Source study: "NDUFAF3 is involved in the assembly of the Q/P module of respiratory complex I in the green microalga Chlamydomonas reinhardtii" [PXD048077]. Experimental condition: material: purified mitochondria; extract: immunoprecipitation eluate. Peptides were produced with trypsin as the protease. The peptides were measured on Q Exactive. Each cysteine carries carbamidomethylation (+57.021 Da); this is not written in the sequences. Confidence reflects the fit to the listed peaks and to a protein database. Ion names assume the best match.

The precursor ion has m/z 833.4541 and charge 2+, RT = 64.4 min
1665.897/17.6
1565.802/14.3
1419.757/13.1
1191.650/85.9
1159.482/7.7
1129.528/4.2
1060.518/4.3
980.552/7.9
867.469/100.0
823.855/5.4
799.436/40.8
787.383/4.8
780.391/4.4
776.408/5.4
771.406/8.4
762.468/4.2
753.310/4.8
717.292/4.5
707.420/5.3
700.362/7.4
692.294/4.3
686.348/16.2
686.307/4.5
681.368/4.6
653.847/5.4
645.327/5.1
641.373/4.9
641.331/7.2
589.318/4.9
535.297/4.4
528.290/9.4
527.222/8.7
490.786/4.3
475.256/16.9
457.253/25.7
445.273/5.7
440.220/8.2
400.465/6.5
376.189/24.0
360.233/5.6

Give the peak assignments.
* 457.253 = y_4
* 528.290 = y_5
* 641.373 = y_6
* 867.469 = y_8
* 980.552 = y_9
* 490.786 = y_9(2+)
* 1191.650 = y_11
* 653.847 = y_12(2+)
* 1419.757 = y_13
* 360.233 = b_3
* 475.256 = b_4
* 686.348 = b_6
* 799.436 = b_7
* 645.327 = y_12-NH3(2+)
* 1665.897 = prec
* 376.189 = internal-FLD

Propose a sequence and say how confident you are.
VFLDPNLPELAPGQR, probability 99%

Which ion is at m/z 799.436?
m/z 799.436 = b_7; the first 7 residues (VFLDPNL), charge 1+.